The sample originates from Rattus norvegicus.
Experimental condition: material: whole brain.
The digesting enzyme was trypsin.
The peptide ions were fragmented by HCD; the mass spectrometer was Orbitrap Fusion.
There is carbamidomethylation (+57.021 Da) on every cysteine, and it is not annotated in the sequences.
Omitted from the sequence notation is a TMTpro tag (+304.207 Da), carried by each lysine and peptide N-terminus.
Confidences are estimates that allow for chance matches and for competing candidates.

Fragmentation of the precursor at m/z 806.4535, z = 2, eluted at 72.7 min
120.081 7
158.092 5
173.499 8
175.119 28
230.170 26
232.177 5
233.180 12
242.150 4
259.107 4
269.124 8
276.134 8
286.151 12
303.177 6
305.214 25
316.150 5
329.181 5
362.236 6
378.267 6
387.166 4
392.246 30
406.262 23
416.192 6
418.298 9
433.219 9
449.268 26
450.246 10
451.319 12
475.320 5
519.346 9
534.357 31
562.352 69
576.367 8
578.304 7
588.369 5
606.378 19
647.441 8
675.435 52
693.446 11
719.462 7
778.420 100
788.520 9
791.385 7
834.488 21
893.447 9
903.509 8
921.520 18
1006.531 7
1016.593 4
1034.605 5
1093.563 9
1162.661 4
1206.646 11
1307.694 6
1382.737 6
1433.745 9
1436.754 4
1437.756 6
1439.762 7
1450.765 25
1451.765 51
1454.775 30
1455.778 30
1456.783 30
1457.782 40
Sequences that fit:
- TLSIDSIQFQR - 0.99
Mods: only the fixed ones | Elemental formula: C65[13C]7H119N17[15N]2O22 | Monoisotopic mass: 1610.8953 Da | Bond coverage: 10 of 10 | From protein: Carnitine O-palmitoyltransferase 2, mitochondrial (Cpt2, P18886) | Protein positions: 440-450 | Protein's organism: Rattus norvegicus | Measured neutral mass: 1610.892 Da
Explained peaks: 175.119 [y1], 303.177 [y2], 450.246 [y3], 578.304 [y4], 778.420 [y6], 893.447 [y7], 1006.531 [y8], 1093.563 [y9], 1206.646 [y10], 406.262 [b1], 519.346 [b2], 606.378 [b3], 719.462 [b4], 834.488 [b5], 921.520 [b6], 1034.605 [b7], 1162.661 [b8], 158.092 [y1-NH3], 286.151 [y2-NH3], 433.219 [y3-NH3], 588.369 [b3-H2O], 903.509 [b6-H2O], 1016.593 [b7-H2O], 378.267 [a1], 316.150 [int. SID], 329.181 [int. SIQ], 120.081 [F immonium], 305.214 [tag ion]